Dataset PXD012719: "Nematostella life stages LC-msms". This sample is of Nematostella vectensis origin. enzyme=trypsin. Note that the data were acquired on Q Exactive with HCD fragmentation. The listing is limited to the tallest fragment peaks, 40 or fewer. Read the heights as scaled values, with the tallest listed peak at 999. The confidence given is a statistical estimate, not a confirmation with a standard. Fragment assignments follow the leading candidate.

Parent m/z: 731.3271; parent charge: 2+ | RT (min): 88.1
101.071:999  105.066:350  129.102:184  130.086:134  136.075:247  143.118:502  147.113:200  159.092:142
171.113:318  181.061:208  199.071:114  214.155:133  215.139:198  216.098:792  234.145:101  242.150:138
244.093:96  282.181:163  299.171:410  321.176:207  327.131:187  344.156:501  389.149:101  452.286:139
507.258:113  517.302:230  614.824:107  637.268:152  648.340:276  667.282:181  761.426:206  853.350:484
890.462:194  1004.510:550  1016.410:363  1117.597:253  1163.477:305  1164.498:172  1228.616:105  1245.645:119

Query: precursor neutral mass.
With 1.00728 as the proton mass, (m/z − 1.00728) × 2 = 1460.640 Da.

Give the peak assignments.
147.113 y1; 234.145 y2; 321.176 y3; 507.258 y4; 667.282 y5; 853.350 y7; 1016.410 y8; 1163.477 y9; 171.113 b2; 299.171 b3; 129.102 y1-H2O; 130.086 y1-NH3; 637.268 y10-H2O²⁺; 143.118 a2; 101.071 immonium Q; 136.075 immonium Y; 159.092 immonium W

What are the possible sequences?
#1 GLQFYGEC(cam)WSSK (confidence 0.99)

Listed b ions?
b2 and b3.

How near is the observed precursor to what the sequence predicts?
We calculate m/z 731.3270, so the error is +0.1 ppm.

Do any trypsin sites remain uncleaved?
Missed cleavages: none.

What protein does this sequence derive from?
Uncharacterized protein (NEMVEDRAFT_v1g243529, A7S8B2), residues 270 to 281.